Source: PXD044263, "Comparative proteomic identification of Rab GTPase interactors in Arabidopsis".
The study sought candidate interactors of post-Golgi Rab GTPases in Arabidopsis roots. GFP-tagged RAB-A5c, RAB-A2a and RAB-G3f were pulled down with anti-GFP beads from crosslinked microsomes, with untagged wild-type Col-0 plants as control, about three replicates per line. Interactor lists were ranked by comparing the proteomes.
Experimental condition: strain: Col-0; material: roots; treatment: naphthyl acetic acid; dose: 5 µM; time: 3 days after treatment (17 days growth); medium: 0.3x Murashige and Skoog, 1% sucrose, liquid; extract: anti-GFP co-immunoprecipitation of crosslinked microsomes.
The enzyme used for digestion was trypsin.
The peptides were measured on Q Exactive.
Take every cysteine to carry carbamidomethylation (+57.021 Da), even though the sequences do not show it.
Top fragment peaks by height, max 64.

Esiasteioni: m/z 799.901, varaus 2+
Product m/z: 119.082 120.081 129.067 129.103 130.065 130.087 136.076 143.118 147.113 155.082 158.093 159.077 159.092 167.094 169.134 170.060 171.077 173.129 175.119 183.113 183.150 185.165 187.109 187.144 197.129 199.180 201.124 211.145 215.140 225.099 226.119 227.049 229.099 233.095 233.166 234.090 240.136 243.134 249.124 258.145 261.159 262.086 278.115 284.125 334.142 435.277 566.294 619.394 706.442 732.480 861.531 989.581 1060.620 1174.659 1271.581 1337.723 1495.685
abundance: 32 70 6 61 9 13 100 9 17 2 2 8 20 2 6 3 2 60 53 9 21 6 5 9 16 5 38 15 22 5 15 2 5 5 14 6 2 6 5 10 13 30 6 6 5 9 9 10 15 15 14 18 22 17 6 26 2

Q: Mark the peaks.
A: 175.119 y(1)+; 435.277 y(3)+; 619.394 y(5)+; 732.480 y(6)+; 989.581 y(8)+; 1060.620 y(9)+; 1174.659 y(10)+; 1337.723 y(11)+; 262.086 b(2)+; 158.093 y(1)-NH3+; 234.090 a(2)+; 215.140 internal EI-CO; 233.166 internal LF-CO; 243.134 internal EI; 261.159 internal LF; 278.115 internal YN; 120.081 imm F; 136.076 imm Y

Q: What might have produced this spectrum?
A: TCYNAQEIALFLR [99%]

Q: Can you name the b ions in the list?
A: b2.

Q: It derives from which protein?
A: Protein MANNAN SYNTHESIS-RELATED 1 (MSR1, Q9LU40), residues 284 to 296 (shared; other genes: 5).

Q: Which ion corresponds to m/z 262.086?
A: That's b(2)+ at m/z 262.086, in other words the first 2 residues (TC), charge 1+.